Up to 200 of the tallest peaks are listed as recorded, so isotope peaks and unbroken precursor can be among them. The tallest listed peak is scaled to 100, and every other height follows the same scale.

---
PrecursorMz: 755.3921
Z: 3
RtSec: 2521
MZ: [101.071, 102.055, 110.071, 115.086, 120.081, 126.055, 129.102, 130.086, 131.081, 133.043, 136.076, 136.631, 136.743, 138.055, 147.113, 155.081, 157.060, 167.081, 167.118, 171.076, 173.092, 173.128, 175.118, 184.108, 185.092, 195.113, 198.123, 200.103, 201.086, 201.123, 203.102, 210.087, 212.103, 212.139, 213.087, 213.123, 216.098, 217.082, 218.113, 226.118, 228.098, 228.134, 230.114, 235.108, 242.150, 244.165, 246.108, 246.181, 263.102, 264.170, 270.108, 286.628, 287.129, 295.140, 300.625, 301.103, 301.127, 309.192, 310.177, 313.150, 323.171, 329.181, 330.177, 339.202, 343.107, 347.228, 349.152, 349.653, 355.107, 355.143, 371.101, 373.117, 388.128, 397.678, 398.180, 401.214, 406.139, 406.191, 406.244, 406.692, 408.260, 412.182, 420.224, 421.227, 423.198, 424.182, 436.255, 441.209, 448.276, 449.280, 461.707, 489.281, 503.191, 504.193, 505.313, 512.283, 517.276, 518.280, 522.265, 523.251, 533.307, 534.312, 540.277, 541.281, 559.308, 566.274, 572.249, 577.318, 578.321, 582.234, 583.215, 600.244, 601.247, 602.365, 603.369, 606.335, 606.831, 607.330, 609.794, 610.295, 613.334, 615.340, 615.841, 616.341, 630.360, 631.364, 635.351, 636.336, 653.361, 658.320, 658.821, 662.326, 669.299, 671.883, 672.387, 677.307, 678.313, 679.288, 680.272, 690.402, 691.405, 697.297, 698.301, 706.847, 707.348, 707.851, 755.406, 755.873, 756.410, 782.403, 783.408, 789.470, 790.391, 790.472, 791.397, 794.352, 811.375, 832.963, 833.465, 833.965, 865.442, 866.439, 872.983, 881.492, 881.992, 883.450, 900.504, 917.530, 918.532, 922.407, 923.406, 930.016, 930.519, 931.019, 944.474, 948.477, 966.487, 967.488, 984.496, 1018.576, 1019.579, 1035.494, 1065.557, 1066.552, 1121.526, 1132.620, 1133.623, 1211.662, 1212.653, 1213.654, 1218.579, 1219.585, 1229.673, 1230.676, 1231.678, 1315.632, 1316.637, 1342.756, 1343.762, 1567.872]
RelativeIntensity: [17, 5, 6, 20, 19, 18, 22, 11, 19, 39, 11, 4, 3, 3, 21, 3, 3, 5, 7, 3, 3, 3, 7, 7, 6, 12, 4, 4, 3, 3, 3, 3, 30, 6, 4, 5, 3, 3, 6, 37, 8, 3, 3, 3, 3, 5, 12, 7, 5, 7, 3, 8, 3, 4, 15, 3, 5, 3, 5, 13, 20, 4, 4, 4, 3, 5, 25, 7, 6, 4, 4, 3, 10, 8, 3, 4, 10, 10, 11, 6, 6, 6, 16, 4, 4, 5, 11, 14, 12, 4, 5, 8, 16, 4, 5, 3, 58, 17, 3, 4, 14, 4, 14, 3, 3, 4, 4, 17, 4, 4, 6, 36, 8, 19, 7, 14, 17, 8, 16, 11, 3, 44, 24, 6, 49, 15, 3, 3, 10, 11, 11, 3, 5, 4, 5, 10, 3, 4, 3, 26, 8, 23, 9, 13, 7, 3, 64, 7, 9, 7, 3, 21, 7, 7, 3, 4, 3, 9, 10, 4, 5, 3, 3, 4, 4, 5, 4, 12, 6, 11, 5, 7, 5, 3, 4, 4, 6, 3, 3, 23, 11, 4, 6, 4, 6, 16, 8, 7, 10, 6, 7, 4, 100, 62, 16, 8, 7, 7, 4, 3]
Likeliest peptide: (+57.02)-TSC(+57.02)PPPPQIPNTQVIETTVK (tentative, 60%)
Precursor neutral mass: 2263.154 Da
Fragment assignments:
147.113  y1
246.181  y2
347.228  y3
448.276  y4
577.318  y5
690.402  y6
789.470  y7
917.530  y8
1018.576  y9
1132.620  y10
1229.673  y11
615.340  y11++
1342.756  y12
671.883  y12++
1567.872  y14
832.963  y15++
881.492  y16++
930.016  y17++
246.108  b2
406.139  b3
503.191  b4
600.244  b5
697.297  b6
794.352  b7
922.407  b8
1035.494  b9
129.102  y1-H2O
130.086  y1-NH3
559.308  y5-H2O
672.387  y6-H2O
900.504  y8-NH3
1211.662  y11-H2O
1212.653  y11-NH3
606.335  y11-H2O++
606.831  y11-NH3++
872.983  y16-NH3++
228.098  b2-H2O
388.128  b3-H2O
582.234  b5-H2O
679.288  b6-H2O
131.081  a1
218.113  a2
572.249  a5
669.299  a6
167.118  PP-CO internal
173.128  TV-CO internal
184.108  PN-CO internal
185.092  TT-H2O internal
195.113  PP internal
198.123  PQ-CO internal
201.123  TV internal
203.102  TT internal
212.103  PN internal
216.098  NT internal
226.118  PQ internal
228.134  QV internal
230.114  TQ internal
242.150  QI internal
295.140  PNT-H2O internal
313.150  PNT internal
323.171  PPQ internal
329.181  TQV internal
339.202  PQI internal
355.143  C(+57.02)PP internal
420.224  PPPQ internal
436.255  PPQI internal
441.209  PNTQ internal
517.276  PPPPQ internal
533.307  PPPQI internal
540.277  PNTQV internal
630.360  PPPPQI internal
653.361  PNTQVI internal
101.071  imm(Q)
102.055  imm(E)
133.043  imm(C(cam))
421.227  PPPQ internal 13C
449.280  y4 13C
504.193  b4 13C
518.280  PPPPQ internal 13C
534.312  PPPQI internal 13C
541.281  PNTQV internal 13C
578.321  y5 13C
601.247  b5 13C
607.330  y11-NH3++ 13C
615.841  y11++ 13C
616.341  y11++ 13C2
631.364  PPPPQI internal 13C
691.405  y6 13C
698.301  b6 13C
790.472  y7 13C
833.465  y15++ 13C
833.965  y15++ 13C2
881.992  y16++ 13C
918.532  y8 13C
923.406  b8 13C
930.519  y17++ 13C
931.019  y17++ 13C2
1019.579  y9 13C
1133.623  y10 13C
1213.654  y11-NH3 13C
1230.676  y11 13C
1231.678  y11 13C2
1343.762  y12 13C

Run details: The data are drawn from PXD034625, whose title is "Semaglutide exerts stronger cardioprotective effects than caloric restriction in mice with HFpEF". The sample material stems from Mus musculus. Peptides were generated by digestion with trypsin. Method used for fragmentation: HCD.